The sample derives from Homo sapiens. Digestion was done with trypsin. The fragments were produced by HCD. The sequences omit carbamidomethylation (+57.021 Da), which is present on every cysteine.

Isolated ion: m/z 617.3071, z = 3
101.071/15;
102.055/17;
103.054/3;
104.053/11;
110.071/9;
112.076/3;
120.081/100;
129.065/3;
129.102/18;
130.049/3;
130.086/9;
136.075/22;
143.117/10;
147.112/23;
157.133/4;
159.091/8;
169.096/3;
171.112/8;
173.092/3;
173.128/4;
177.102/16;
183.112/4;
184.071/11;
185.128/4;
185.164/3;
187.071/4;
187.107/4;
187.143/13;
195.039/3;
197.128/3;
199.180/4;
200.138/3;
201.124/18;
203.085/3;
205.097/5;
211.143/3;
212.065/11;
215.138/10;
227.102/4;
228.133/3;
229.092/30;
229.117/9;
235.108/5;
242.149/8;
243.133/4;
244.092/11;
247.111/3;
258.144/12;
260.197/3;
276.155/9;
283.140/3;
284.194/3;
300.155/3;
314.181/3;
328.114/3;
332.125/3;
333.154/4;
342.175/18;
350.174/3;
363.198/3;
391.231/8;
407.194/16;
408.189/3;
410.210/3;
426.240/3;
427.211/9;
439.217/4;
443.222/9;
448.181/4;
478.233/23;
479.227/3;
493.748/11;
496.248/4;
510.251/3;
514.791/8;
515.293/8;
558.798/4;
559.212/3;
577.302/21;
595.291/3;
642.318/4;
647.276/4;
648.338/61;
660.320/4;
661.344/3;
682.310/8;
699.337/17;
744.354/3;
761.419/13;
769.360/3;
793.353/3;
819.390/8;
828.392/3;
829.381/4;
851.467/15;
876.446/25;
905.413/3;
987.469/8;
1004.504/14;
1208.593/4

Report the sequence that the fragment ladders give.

The 3+ precursor ion, m/z 617.3071, has neutral mass 1848.899 Da.

Start at 19.018 (water plus a proton) and follow the y series from the C-terminus:
y1 147.112: +128.094 = K
y2 276.155: +129.043 = E
y3 407.194: +131.039 = M
y4 478.233: +71.039 = A
y5 577.302: +99.069 = V
y6 648.338: +71.036 = A
y7 761.419: +113.081 = L/I
y8 876.446: +115.027 = D
y9 1004.504: +128.058 = Q
y11 1208.593: +204.089 = a gap, perhaps F + G
Subtract the last y ion from the whole peptide (MH+): 641.31 = an unread stretch

From a start of one proton (1.007), the b ions read from the N-terminal end:
b2 229.092: +228.085 = a gap, perhaps M + P, or N + N
b3 342.175: +113.083 = L/I
b4 443.222: +101.047 = T
b6 642.318: +199.096 = a gap, perhaps A + Q
b7 699.337: +57.019 = G

Joining the ladders at b 699.337 and y 1004.504: 147.07 = F

The steps fix {228.085}LT{199.096}GFQDLAVAMEK, where a mass stands for residues that they leave open. Leu and Ile weigh the same, so both are written L.

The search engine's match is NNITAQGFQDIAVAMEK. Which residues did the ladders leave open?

228.085 = NN (calculated 228.086)
199.096 = AQ (calculated 199.096)
Peptide mass: 1848.904 Da (calculated).

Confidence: confident
Assignments: 120.08 is Imm-F | 648.34 is y6 | 229.09 is b2 | 876.45 is y8 | 147.11 is y1 | 478.23 is y4 | 577.30 is y5 | 129.10 is y1-H2O | 342.18 is b3 | 201.12 is internal DI-CO | 699.34 is b7 | 102.06 is Imm-E | 407.19 is y3 | 177.10 is internal GF-CO | 101.07 is Imm-Q | 1004.50 is y9 | 761.42 is y7 | 187.14 is internal IT-CO | 258.14 is y2-H2O | 212.07 is b2-NH3 | 493.75 is y9-H2O++ | 104.05 is Imm-M | 244.09 is internal QD | 143.12 is internal AV-CO | 215.14 is internal IT | 276.16 is y2 | 229.12 is internal DI | 130.09 is y1-NH3 | 443.22 is b4 | 242.15 is internal AVA | 987.47 is y9-NH3 | 682.31 is b7-NH3 | 171.11 is internal AV | 205.10 is internal GF | 642.32 is b6 | 1208.59 is y11 | 660.32 is y12-NH3++ | 333.15 is internal QGF | 829.38 is b8-NH3 | 448.18 is internal GFQD | 157.13 is internal IA-CO | 185.13 is internal IA | 496.25 is b5-H2O | 828.39 is b8-H2O | 314.18 is a3 | 200.14 is internal NI-CO | 173.09 is internal TA | 228.13 is internal NI | 332.13 is internal AME | 300.16 is internal DIA | 197.13 is internal IT-H2O | 284.19 is internal IAV | 203.09 is internal AM